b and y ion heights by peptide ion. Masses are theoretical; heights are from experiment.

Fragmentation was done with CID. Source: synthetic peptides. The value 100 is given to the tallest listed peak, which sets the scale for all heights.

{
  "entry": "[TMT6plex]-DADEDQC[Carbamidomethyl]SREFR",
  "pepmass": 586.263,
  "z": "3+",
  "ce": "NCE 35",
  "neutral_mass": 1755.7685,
  "peakList": [[175.119, 2, "y1"], [304.169, 1, "y4^2"], [322.187, 42, "y2"], [345.197, 7, "b1"], [347.685, 2, "y5^2"], [416.234, 4, "b2"], [451.230, 4, "y3"], [491.730, 100, "y7^2"], [531.261, 41, "b3"], [549.243, 20, "y8^2"], [613.765, 46, "y9^2"], [653.780, 7, "b9^2"], [660.304, 15, "b4"], [671.278, 1, "y10^2"], [706.797, 17, "y11^2"], [718.302, 78, "b10^2"], [775.331, 60, "b5"], [791.836, 10, "b11^2"], [903.389, 3, "b6"], [1063.420, 1, "b7"]]
}

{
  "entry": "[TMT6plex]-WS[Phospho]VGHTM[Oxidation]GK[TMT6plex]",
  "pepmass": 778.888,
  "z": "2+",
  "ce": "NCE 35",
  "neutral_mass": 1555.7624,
  "peakList": [[376.276, 13, "y1"], [416.250, 45, "b1"], [433.297, 19, "y2"], [487.768, 5, "y7^2"], [489.226, 1, "b6^2"], [562.744, 5, "b7^2"], [571.267, 3, "y8^2"], [580.333, 30, "y3"], [583.248, 16, "b2"], [591.254, 8, "b8^2"], [681.380, 60, "y4"], [682.316, 31, "b3"], [739.338, 100, "b4"], [818.439, 19, "y5"], [875.461, 85, "y6"], [876.397, 43, "b5"], [974.529, 55, "y7"], [977.444, 4, "b6"], [1124.480, 5, "b7"], [1141.527, 11, "y8"], [1181.501, 4, "b8"]]
}

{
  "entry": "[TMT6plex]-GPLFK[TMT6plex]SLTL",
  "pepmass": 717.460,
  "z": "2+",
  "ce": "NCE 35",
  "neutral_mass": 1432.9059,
  "peakList": [[287.192, 10, "b1"], [384.244, 1, "b2"], [469.300, 8, "y6^2"], [497.328, 11, "b3"], [501.331, 32, "b5^2"], [544.847, 63, "b6^2"], [574.368, 3, "y8^2"], [601.389, 89, "b7^2"], [644.397, 16, "b4"], [651.913, 100, "b8^2"], [790.524, 19, "y5"], [937.592, 16, "y6"], [1001.655, 2, "b5"], [1050.676, 3, "y7"], [1147.729, 27, "y8"]]
}

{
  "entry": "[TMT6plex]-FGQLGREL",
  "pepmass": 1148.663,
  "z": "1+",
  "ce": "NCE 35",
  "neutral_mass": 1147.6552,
  "peakList": [[377.239, 10, "b1"], [417.246, 1, "y3"], [434.260, 10, "b2"], [474.267, 7, "y4"], [562.319, 62, "b3"], [587.351, 10, "y5"], [675.403, 48, "b4"], [715.410, 7, "y6"], [732.424, 28, "b5"], [772.431, 20, "y7"], [888.525, 89, "b6"], [1017.568, 100, "b7"]]
}

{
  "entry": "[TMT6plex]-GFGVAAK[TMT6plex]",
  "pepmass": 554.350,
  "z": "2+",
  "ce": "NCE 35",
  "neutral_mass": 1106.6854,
  "peakList": [[287.192, 25, "b1"], [337.724, 1, "y5^2"], [376.276, 61, "y1"], [434.260, 40, "b2"], [447.313, 52, "y2"], [491.282, 43, "b3"], [518.350, 100, "y3"], [590.350, 66, "b4"], [617.418, 22, "y4"], [661.387, 51, "b5"], [674.440, 69, "y5"], [732.424, 31, "b6"], [821.508, 31, "y6"]]
}

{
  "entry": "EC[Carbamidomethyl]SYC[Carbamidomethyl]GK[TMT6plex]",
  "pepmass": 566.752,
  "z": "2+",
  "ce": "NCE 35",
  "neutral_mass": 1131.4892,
  "peakList": [[290.081, 7, "b2"], [376.276, 43, "y1"], [377.113, 2, "b3"], [422.215, 8, "y5^2"], [433.297, 100, "y2"], [502.231, 16, "y6^2"], [540.176, 48, "b4"], [593.328, 73, "y3"], [700.207, 9, "b5"], [756.391, 14, "y4"], [757.228, 7, "b6"], [843.423, 19, "y5"], [1003.454, 14, "y6"]]
}

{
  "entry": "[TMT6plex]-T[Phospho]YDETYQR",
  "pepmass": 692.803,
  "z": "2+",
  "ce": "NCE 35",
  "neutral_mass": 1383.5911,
  "peakList": [[303.178, 9, "y2"], [411.184, 41, "b1"], [466.241, 19, "y3"], [567.289, 95, "y4"], [574.248, 6, "b2"], [696.331, 81, "y5"], [811.358, 30, "y6"], [818.317, 44, "b4"], [919.365, 6, "b5"], [974.421, 100, "y7"], [1082.428, 5, "b6"], [1210.487, 14, "b7"]]
}

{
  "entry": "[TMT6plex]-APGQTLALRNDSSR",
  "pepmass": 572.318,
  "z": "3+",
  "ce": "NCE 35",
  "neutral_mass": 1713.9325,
  "peakList": [[175.119, 5, "y1"], [301.207, 16, "b1"], [349.183, 48, "y3"], [367.681, 3, "y6^2"], [424.223, 1, "y7^2"], [455.282, 4, "b3"], [459.741, 1, "y8^2"], [464.210, 2, "y4"], [516.283, 1, "y9^2"], [578.253, 5, "y5"], [583.340, 7, "b4"], [626.372, 4, "b10^2"], [659.347, 1, "y12^2"], [683.886, 84, "b11^2"], [684.388, 100, "b5"], [707.873, 54, "y13^2"], [727.402, 8, "b12^2"], [770.918, 14, "b13^2"], [797.472, 4, "b6"], [868.509, 4, "b7"]]
}